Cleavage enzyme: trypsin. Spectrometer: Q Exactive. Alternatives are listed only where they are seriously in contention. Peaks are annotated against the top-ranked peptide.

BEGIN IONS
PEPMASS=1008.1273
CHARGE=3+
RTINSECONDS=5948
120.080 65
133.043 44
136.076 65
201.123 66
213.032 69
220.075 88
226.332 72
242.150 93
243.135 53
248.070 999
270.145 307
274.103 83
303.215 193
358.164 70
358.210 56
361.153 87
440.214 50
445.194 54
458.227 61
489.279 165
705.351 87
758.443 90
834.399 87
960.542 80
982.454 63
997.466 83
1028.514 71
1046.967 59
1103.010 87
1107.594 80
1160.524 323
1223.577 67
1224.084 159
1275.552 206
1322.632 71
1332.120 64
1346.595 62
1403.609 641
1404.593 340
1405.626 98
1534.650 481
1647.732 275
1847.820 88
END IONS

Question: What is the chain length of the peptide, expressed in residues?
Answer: 27 residues in total.

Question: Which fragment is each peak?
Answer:
* 303.22 = y2 +RK
* 489.28 = y4 +AD
* 705.35 = y6 +TD
* 834.40 = y7 +E
* 997.47 = y8 +Y
* 1160.52 = y9 +Y
* 1275.55 = y10 +D
* 1346.60 = y11 +A
* 1403.61 = y12 +G
* 1534.65 = y13 +M
* 1647.73 = y14 +L
* 1103.01 = y19(2+)
* 1223.58 = y22(2+) +GAI
* 248.07 = b2 +SC[+57.0215]
* 361.15 = b3 +I
* 220.08 = a2
* 201.12 = internal IS
* 242.15 = internal GAI
* 243.14 = internal IE
* 274.10 = internal SEG
* 358.16 = internal IED
* 445.19 = internal IEDS
* 133.04 = imm. C(cam)
* 136.08 = imm. Y
* 1224.08 = y22(2+) isotope

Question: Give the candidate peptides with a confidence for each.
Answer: SC[+57.0215]ISEGAIIEDSLLMGADYYETDADRK
Certainty: 0.99
Also possible: none close